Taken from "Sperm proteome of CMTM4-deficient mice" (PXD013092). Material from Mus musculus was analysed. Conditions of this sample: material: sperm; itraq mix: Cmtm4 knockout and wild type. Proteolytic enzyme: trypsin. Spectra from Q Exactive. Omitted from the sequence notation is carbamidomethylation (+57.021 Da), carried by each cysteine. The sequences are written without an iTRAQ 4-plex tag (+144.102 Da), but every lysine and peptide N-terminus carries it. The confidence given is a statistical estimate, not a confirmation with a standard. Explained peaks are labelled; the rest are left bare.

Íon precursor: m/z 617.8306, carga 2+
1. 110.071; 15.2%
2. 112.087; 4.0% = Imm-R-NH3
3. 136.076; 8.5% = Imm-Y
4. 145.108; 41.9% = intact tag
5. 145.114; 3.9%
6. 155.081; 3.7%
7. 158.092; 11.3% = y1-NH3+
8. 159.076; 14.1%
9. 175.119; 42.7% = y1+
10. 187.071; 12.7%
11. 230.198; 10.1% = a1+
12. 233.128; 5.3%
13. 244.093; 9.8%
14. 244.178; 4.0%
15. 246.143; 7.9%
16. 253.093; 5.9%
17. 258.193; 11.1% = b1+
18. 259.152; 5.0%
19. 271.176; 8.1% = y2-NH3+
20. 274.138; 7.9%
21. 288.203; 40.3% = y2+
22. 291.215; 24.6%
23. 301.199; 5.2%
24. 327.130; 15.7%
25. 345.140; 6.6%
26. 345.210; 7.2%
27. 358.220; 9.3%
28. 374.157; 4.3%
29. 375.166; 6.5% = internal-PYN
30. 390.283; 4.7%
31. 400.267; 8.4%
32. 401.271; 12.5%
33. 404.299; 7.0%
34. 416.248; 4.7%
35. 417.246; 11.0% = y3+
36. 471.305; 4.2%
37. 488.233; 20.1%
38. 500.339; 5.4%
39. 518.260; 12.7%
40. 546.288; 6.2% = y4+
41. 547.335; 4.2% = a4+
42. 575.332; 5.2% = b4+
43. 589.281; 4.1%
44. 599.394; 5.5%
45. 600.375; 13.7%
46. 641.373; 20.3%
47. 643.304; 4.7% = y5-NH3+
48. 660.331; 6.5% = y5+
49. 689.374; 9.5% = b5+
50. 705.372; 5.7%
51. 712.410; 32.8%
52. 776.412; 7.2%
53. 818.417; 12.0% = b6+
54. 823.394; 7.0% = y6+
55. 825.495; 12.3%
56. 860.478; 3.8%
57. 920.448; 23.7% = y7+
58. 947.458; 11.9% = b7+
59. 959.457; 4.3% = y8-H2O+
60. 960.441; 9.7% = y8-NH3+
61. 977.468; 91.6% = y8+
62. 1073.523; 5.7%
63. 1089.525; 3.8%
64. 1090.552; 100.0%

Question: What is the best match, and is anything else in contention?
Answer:
1. LGPYNEELR - 99%

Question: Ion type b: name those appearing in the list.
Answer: b1, b4, b5, b6 and b7.

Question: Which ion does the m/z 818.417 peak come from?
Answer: The peak at m/z 818.417 is b6+: the first 6 residues (LGPYNE), charge 1+.

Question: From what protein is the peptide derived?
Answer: Tubulin-folding cofactor B (Tbcb, Q9D1E6), residues 130 to 138.